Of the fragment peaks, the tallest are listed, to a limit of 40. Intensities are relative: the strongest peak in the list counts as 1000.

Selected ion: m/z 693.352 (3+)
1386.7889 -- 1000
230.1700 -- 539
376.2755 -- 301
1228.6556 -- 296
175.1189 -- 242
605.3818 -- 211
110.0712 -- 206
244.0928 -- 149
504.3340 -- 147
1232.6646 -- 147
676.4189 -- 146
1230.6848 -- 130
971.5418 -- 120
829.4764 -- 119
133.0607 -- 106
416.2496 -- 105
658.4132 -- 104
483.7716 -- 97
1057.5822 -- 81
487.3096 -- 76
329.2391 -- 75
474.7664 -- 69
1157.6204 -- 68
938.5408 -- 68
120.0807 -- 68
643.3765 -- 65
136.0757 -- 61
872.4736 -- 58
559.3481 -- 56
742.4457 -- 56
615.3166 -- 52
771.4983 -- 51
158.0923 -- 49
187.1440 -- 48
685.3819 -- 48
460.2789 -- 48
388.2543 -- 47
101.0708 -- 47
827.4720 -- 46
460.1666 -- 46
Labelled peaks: immonium Q = 101.0708; cleaved tag = 230.1700; b2 = 244.0928; y1 = 376.2755; b4 = 460.1666; y2-NH3 = 487.3096; y2 = 504.3340; y3 = 605.3818; y4-H2O = 658.4132; y4 = 676.4189; y5-H2O = 771.4983
Match: DQTDDQVTIDSALATQK[+229.1629] 90%
PTMs: a TMT 6/10/11-plex tag on K17 | Chemical formula: C83[13C]4H145N22[15N]O35 | Calculated monoisotopic mass: 2077.0378 Da | Explained intensity: 33% | Cleavages seen: 6 of 16 | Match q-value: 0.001 | From protein: Isocitrate dehydrogenase [NADP], mitochondrial (IDH2, P48735) | Organism: Homo sapiens

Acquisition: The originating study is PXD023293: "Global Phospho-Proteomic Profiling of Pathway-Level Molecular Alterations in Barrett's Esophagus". Sample species: Homo sapiens. Sample conditions: material: esophageal biopsy; multiplexed: Barrett's esophagus, paired adjacent normal and non-Barrett's control biopsies. Digestion was done with trypsin. MS used: Q Exactive HF-X. Peaks come from MaxQuant's processed lists, in which most multiply charged fragments are given as 1+.